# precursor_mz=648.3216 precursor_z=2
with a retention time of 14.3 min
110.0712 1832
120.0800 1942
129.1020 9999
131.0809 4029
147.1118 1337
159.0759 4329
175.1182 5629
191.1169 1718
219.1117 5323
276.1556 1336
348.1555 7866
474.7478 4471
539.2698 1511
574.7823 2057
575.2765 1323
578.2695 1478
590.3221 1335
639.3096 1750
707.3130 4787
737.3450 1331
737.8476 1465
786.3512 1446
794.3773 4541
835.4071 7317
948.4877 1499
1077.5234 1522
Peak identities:
  175.1182 y1 +R
  578.2695 y4 +KC[Carbamidomethyl]D
  707.3130 y5 +E
  835.4071 y6 +K
  948.4877 y7 +I
  474.7478 y7^2+
  1077.5234 y8 +E
  539.2698 y8^2+
  574.7823 y9^2+ +A
  219.1117 b2 +FA
  348.1555 b3 +E
  191.1169 a2
  639.3096 parent-H2O^2+
  120.0800 Imm-F
Best match: FAEIKEKC[Carbamidomethyl]DR - 0.99
Modified residues: carbamidomethylation on C8 | Formula: C55H90N16O18S | Intensity explained: 59% | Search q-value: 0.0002 | Observed mass: 1294.629 Da

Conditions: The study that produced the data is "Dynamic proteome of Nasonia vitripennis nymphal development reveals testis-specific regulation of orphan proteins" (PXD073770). The sample comes from Nasonia vitripennis. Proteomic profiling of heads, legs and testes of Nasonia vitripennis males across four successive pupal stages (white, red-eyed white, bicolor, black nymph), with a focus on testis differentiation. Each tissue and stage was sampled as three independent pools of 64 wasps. The protease here was trypsin. The measurements were made on Q Exactive HF.